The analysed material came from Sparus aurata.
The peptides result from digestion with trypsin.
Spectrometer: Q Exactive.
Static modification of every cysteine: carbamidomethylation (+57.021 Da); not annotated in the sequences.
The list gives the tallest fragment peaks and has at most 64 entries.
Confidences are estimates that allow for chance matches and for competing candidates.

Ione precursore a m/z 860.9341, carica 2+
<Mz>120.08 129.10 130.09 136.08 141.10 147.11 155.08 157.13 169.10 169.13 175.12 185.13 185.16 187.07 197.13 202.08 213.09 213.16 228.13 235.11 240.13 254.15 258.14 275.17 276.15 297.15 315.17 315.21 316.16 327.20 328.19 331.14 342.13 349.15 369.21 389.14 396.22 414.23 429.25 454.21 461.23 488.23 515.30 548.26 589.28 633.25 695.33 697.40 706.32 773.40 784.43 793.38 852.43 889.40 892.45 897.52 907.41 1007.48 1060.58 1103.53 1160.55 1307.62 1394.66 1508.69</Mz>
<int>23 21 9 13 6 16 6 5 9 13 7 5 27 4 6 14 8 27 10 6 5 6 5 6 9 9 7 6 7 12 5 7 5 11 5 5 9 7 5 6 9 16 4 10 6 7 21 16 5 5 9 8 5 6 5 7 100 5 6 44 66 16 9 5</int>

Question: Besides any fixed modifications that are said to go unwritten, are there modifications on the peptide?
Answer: No, none to report.

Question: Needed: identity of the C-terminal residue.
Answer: The residue is lysine (K).

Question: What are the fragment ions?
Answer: 120.08 = imm(F); 129.10 = y1-18; 130.09 = y1-17; 147.11 = y1; 155.08 = int(GP); 169.13 = int(PV-28); 185.16 = a2; 187.07 = int(GE); 197.13 = int(PV); 202.08 = int(NS); 213.09 = int(PD); 213.16 = b2; 228.13 = int(LN); 235.11 = int(SF); 254.15 = int(GPV); 258.14 = y3-17; 275.17 = y3; 297.15 = int(LNS-18); 315.17 = int(LNS); 327.20 = b3; 331.14 = int(NSF-18); 349.15 = int(NSF); 396.22 = b4-18; 414.23 = b4; 454.21 = y9(2+); 461.23 = y5; 548.26 = y6; 633.25 = int(PDFSGE); 695.33 = y7; 889.40 = y9-18; 907.41 = y9; 1103.53 = y11; 1160.55 = y12; 1307.62 = y13; 1394.66 = y14; 1508.69 = y15

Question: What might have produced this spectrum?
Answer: VLNSFGPVPDFSGEGAK (almost certain)

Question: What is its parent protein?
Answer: Crystallin, lambda 1 (CRYL1, A0A671UE50), residues 263 to 279.

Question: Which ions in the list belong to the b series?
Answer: b2, b3 and b4.